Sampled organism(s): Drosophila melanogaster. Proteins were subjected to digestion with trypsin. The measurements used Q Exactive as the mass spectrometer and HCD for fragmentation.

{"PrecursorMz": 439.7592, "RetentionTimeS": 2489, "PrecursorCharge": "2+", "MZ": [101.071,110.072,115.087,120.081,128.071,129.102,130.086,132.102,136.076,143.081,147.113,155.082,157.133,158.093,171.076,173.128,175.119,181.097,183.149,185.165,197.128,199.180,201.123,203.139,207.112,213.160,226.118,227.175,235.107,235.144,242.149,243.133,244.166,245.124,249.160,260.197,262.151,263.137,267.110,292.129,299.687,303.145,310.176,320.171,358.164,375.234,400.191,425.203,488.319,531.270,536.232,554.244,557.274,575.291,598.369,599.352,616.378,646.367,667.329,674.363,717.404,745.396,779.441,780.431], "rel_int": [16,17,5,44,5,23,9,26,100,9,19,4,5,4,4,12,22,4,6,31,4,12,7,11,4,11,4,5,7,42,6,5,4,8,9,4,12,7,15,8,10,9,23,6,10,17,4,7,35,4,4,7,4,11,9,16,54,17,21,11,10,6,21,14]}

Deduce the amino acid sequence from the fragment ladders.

Since the precursor at m/z 439.7592 has charge 2+, its neutral mass is 877.504 Da.

y ladder from the C-terminus, baseline water + proton = 19.018:
y1 175.119: +156.101 = R
y2 262.151: +87.032 = S
y3 375.234: +113.083 = L/I
y4 488.319: +113.085 = L/I
y5 616.378: +128.059 = Q
y6 779.441: +163.063 = Y
What is left from the last y ion to MH+: 99.07 = V

VYQLISR is the matched peptide, and its calculated mass is 877.502 Da. Telling L from I takes more than these masses.

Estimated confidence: almost certain
Ions assigned: 136.076 -> Imm-Y, 616.378 -> y5, 235.144 -> a2, 488.319 -> y4, 175.119 -> y1, 779.441 -> y6, 375.234 -> y3, 599.352 -> b5-H2O, 101.071 -> Imm-Q, 173.128 -> internal IS-CO, 199.180 -> internal LI-CO, 262.151 -> y2, 299.687 -> y5-H2O++, 598.369 -> y5-H2O, 292.129 -> internal YQ, 201.123 -> internal IS, 263.137 -> b2, 242.149 -> internal QL, 227.175 -> internal LI, 158.093 -> y1-NH3